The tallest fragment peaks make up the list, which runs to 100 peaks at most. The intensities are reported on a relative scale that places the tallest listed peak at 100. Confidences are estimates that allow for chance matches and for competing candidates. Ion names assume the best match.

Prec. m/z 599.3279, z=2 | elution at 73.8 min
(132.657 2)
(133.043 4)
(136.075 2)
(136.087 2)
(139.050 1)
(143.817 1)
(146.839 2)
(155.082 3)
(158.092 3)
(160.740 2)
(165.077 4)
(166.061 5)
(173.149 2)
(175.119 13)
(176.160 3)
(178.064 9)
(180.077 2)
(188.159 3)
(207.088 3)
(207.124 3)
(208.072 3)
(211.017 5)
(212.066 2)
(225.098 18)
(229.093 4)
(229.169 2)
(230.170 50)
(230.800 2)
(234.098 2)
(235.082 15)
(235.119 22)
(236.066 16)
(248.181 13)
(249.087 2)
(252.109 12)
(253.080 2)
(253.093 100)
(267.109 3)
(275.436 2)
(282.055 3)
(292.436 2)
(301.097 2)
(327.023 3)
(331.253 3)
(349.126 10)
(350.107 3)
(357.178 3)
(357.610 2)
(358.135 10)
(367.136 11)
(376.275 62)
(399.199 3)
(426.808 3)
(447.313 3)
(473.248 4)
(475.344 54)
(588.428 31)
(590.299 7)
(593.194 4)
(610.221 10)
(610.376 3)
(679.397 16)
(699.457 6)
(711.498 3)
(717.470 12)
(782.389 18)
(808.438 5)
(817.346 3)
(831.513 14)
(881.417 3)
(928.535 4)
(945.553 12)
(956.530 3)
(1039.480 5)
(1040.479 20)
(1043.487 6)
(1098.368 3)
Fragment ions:
376.275  y1
475.344  y2
588.428  y3
717.470  y4
831.513  y5
945.553  y6
253.093  b2
367.136  b3
610.221  b5
699.457  y4-H2O
928.535  y6-NH3
235.082  b2-H2O
349.126  b3-H2O
350.107  b3-NH3
593.194  b5-NH3
225.098  a2
229.093  internal NN
252.109  internal HN
357.178  internal NEI
358.135  internal NNE
230.170  intact tag
Best match: DHNNEIVK(tmt)
Confidence: probable
Mods: a TMT 6/10/11-plex tag on K8; Theoretical neutral mass: 1196.6352 Da; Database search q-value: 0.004; Protein: Ras GTPase-activating-like protein IQGAP2 (IQGAP2, Q13576); Position in protein: 749-756; Protein's organism: Homo sapiens; Residues the ladder does not order: D1-H2

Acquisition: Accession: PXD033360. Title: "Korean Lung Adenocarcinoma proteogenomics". Sample: Homo sapiens. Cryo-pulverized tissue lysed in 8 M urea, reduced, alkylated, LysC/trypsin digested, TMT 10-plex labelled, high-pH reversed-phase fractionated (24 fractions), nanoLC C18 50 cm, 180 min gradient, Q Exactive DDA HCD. Recorded for this sample: material: lung tissue; clinical group: never-smoker lung adenocarcinoma without EGFR or ALK alteration; extract: tryptic peptides, high-pH reversed-phase fraction, global proteome; fraction: 2. Proteolysis was carried out with trypsin. The fragmentation method was HCD, and the measurements were made on Q Exactive.